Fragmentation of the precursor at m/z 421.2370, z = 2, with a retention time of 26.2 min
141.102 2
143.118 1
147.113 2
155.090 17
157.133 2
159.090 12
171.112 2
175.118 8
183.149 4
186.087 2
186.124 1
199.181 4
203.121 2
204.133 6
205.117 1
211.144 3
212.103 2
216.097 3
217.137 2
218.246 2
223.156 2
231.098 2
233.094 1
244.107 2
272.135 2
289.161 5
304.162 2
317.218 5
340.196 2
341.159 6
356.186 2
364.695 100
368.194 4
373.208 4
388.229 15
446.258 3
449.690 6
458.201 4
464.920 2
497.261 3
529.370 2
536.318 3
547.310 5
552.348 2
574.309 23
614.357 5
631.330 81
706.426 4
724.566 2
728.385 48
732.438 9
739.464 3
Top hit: IPGWVNR
Probability correct: 0.99
Modified residues: none | Monoisotopic mass: 840.4606 Da | Precursor mass error: -1.4 ppm | Explained intensity: 71% | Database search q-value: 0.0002 | Precursor neutral mass: 840.459 Da | Residues the ladder does not order: none
Fragment annotation:
y1+: 175.12
y2+: 289.16
y3+: 388.23
y4+: 574.31
y5+: 631.33
y6+: 728.39
y6++: 364.70
b2+: 211.14
y2-NH3+: 272.14
y6-NH3++: 356.19
a2+: 183.15
internal-GW: 244.11
internal-PGW: 341.16
W immonium: 159.09

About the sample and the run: The analysed material came from Arabidopsis thaliana. Sample details: strain: PSB-D; material: cell suspension culture. Digestion was done with trypsin. For these measurements the instrument was Q Exactive.